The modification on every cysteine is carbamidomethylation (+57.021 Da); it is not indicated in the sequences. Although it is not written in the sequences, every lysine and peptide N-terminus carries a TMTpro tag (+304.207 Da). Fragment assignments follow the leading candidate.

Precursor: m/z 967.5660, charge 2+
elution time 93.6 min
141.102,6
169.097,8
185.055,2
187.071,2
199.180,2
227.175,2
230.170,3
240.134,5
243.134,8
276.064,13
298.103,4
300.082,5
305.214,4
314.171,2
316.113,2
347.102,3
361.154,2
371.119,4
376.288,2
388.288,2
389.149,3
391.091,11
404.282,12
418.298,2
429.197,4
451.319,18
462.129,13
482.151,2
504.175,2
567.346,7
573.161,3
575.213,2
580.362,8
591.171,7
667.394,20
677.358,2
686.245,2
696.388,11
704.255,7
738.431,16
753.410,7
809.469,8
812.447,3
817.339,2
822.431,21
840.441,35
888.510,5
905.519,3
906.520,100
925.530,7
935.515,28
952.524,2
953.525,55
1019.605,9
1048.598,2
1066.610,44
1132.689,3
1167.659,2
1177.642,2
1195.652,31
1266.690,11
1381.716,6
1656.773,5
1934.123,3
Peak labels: y1 = 451.32, b1 = 418.30, prec = 1934.12, whole tag = 305.21
First choice: LFTNFSGADLLK
Probability correct: 0.55
Next best: LHRTELATQEK - 0.05
More than one peptide fits the precursor and some of the fragments.
Probably mixed in: VYEGSILEADCDILIPAASEK (3+, m/z 967.85): b2 = 567.35, y2 = 580.36, y3 = 667.39, b3 = 696.39, y4 = 738.43, b4 = 753.41, y5 = 809.47, b5 = 840.44, y6 = 906.52, b6 = 953.53, y7 = 1019.61, b7 = 1066.61, y8 = 1132.69, b8 = 1195.65, b9 = 1266.69, b10 = 1381.72, b12 = 1656.77

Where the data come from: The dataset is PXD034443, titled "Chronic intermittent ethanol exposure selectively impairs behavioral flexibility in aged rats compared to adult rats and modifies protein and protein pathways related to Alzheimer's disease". Species: Rattus norvegicus. The proteins were cleaved with trypsin. The mass spectrometer used for acquisition was Q Exactive HF.